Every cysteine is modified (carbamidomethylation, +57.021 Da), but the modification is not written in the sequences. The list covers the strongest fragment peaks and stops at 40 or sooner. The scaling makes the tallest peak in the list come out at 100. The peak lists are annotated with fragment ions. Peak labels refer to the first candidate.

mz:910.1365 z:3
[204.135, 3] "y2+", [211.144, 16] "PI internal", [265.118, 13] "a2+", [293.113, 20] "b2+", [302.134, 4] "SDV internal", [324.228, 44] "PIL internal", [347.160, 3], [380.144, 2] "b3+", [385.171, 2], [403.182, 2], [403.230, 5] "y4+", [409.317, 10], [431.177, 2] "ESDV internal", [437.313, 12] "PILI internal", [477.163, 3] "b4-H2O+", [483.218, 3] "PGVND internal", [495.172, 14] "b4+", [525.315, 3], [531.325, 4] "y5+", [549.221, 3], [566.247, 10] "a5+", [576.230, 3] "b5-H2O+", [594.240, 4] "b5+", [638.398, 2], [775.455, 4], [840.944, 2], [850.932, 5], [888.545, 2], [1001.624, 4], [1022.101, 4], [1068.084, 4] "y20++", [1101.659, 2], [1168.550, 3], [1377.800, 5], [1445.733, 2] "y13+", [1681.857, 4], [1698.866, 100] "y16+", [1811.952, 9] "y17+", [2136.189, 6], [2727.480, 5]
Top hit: YESDVPILIPGVNDDQTDLLKAQGK, probability 0.90
Elemental formula: C120H194N30O42
Theoretical neutral mass: 2727.3967 Da
Mass error: -3.3 ppm
Intensity explained: 80%
Bonds covered: 10 of 24
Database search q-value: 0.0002
From protein: aspartate-semialdehyde dehydrogenase (asd, A0A060HJF8)
Neutral mass: 2727.388 Da
Order taken from the database: Y1-E2, P6-L8, P10-V12, N13-L20, A22-Q23, G24-K25

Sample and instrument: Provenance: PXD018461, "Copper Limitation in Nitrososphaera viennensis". Sample source (organism): Nitrososphaera viennensis EN76. Biomass filtered, bead-beating lysis, TRIzol protein extraction, methanol/acetone wash, in-solution Lys-C/trypsin digestion, desalting; 0.5 µg peptides on EASY-Spray C18, label-free DDA HCD on Q Exactive Plus. Digestion enzyme: trypsin. These spectra were measured on Q Exactive Plus. Multiply charged fragments may be listed at their singly charged m/z, since the data were charge-deconvoluted.